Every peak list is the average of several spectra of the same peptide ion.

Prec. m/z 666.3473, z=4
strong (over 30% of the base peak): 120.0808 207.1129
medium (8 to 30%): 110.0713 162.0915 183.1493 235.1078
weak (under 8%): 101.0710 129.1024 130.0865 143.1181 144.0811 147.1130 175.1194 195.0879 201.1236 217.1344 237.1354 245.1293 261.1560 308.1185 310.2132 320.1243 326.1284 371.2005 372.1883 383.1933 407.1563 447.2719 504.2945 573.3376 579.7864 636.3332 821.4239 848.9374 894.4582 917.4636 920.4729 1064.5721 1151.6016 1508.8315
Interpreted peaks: [(147.1130, "y1"), (261.1560, "y2"), (573.3376, "y5"), (894.4582, "y8"), (1064.5721, "y10"), (1151.6016, "y11"), (848.9374, "y16^2"), (917.4636, "y17^2"), (235.1078, "b2"), (407.1563, "b4"), (129.1024, "y1-H2O"), (130.0865, "y1-NH3"), (371.2005, "y3-H2O"), (372.1883, "y3-NH3"), (207.1129, "a2"), (195.0879, "internal-HG"), (201.1236, "internal-IS"), (217.1344, "internal-PF-CO"), (237.1354, "internal-VH"), (245.1293, "internal-PF"), (310.2132, "internal-PLV"), (320.1243, "internal-FGD"), (326.1284, "internal-HGM"), (383.1933, "internal-GDIP"), (447.2719, "internal-PLVH"), (504.2945, "internal-PLVHG"), (101.0710, "imm Q"), (110.0713, "imm H"), (120.0808, "imm F")]
Top candidate: SFGDIPLVHGMPFISGIGIEALQNK plus a sodium ion in place of a proton (+21.982 Da), site not determined
Certainty: high, 99%
Source protein: PTS system galactitol-specific EIIB component (gatB, P37188)
Residues: 63-87
Organism: Escherichia coli

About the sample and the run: Taxon: Escherichia coli. Ion dissociation was performed by HCD.